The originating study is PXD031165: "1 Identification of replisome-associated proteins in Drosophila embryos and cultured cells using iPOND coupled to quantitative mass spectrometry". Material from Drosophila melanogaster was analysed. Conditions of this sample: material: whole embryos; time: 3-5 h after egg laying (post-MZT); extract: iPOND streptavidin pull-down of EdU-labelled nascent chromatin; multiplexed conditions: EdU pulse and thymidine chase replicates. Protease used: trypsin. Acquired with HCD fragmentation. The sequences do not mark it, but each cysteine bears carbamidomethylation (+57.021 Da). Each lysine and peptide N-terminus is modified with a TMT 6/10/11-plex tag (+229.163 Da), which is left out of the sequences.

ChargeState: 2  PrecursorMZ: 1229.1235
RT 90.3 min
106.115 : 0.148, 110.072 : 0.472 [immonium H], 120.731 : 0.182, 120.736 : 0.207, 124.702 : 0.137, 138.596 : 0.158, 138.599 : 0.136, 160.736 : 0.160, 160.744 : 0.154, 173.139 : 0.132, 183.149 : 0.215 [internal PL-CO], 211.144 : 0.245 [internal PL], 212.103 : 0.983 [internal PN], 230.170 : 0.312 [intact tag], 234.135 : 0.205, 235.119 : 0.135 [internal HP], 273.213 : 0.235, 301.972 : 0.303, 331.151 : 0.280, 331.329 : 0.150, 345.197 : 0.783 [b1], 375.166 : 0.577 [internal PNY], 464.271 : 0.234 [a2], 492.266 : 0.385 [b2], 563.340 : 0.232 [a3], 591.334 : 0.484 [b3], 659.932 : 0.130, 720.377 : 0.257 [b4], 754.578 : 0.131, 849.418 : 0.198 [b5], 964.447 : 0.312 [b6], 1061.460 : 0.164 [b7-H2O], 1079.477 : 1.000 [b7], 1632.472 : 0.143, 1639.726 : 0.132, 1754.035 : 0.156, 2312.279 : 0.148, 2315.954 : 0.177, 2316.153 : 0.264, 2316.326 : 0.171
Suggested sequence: DFVEEDDPLLVVHPNYVVE
Estimated probability: 0.90
Other candidates: none
Chemical formula: C110[13C]4H170N23[15N]O36
Monoisotopic mass: 2456.2314 Da
Error: +0.4 ppm
Protein match: DNA replication licensing factor Mcm6 (Mcm6, Q9V461)
Protein positions: 799-817